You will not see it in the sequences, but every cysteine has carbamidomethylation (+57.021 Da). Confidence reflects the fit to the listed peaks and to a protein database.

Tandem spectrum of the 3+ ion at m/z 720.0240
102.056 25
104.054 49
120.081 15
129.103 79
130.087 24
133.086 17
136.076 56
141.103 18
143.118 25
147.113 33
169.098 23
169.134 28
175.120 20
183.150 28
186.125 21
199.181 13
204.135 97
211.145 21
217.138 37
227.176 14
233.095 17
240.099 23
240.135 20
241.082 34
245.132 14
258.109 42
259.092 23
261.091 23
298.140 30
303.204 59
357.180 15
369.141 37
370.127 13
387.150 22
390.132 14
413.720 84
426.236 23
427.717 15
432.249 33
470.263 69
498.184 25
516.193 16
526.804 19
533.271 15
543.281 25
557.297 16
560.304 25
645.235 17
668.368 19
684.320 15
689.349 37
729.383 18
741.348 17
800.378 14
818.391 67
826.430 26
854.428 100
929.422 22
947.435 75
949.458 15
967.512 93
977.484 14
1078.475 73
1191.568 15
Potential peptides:
* IPAEKEEGIIMEEEQEVGK | secure
Mods: none; Theoretical neutral mass: 2157.0511 Da; Protein match: Isoleucine--tRNA ligase, cytoplasmic (NCU03575, Q1K4T0); Position in protein: 1051-1069; Protein's organism: Neurospora crassa; Neutral mass: 2157.050 Da; Residues whose order the peaks leave open: I1-P2, A3-E6, E7-G8
What each peak is: 854.428: b(8), 204.135: y(2), 967.512: b(9), 129.103: y(1)-H2O, 947.435: y(8), 1078.475: y(9), 818.391: y(7), 303.204: y(3), 104.054: immonium M, 258.109: internal EQ, 217.138: internal IM-CO, 689.349: y(6), 369.141: internal EEQ-H2O, 241.082: internal EE-H2O, 147.113: y(1), 432.249: y(4), 298.140: internal PAE, 183.150: a(2), 826.430: a(8), 102.056: immonium E, 543.281: y(5)-NH3, 560.304: y(5), 130.087: y(1)-NH3, 259.092: internal EE, 169.098: internal PA, 261.091: internal ME, 240.099: internal EQ-H2O, 426.236: internal PAEK, 387.150: internal EEQ, 929.422: y(8)-H2O, 211.145: b(2), 186.125: y(2)-H2O, 668.368: b(6), 141.103: internal PA-CO, 233.095: internal ME-CO, 516.193: internal EEEQ, 427.717: b(8)++, 357.180: internal QEV, 1191.568: y(10), 684.320: internal PAEKEE, 227.176: internal II, 245.132: internal IM, 390.132: internal MEE, 800.378: y(7)-H2O, 199.181: internal II-CO

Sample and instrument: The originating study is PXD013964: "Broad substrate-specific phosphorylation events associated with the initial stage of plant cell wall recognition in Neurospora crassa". The sample was obtained from Neurospora crassa. Digestion protease: trypsin. Run on Q Exactive.